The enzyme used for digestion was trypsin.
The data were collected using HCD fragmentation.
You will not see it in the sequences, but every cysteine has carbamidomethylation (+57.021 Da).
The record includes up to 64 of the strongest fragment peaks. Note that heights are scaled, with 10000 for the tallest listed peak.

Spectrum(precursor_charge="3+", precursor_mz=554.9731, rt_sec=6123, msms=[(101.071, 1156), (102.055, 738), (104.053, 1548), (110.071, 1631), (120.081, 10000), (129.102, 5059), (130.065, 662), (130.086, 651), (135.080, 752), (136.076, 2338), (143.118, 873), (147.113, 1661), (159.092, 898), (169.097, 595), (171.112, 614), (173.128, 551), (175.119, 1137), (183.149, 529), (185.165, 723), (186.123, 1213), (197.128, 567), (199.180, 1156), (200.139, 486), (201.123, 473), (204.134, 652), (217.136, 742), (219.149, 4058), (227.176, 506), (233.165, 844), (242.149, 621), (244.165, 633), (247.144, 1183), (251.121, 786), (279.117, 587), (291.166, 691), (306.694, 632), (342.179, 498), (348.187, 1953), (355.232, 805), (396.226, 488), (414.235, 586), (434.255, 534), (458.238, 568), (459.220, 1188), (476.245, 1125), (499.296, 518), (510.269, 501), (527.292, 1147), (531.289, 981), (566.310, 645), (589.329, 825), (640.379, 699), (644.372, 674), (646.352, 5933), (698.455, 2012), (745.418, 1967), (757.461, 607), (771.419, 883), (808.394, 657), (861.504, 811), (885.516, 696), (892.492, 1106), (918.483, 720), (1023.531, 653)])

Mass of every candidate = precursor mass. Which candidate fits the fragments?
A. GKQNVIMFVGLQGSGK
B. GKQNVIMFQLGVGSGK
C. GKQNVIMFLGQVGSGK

A: GKQNVIMFVGLQGSGK.

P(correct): 0.99
Interpreted peaks: 120.081 (immonium F); 646.352 (y7); 129.102 (y1-H2O); 219.149 (internal FV-CO); 745.418 (y8); 348.187 (y4); 147.113 (y1); 104.053 (immonium M); 186.123 (b2); 459.220 (y5-NH3); 247.144 (internal FV); 101.071 (immonium Q); 527.292 (b5); 476.245 (y5); 892.492 (y9); 771.419 (b7); 143.118 (internal GL-CO); 589.329 (y6); 251.121 (internal MF-CO); 918.483 (b8); 640.379 (b6); 291.166 (y3); 1023.531 (y10); 204.134 (y2); 130.086 (y1-NH3); 242.149 (internal LQ); 171.112 (internal GL); 169.097 (b2-NH3); 279.117 (internal MF); 458.238 (y5-H2O); 499.296 (a5); 510.269 (b5-NH3); 342.179 (internal QNV)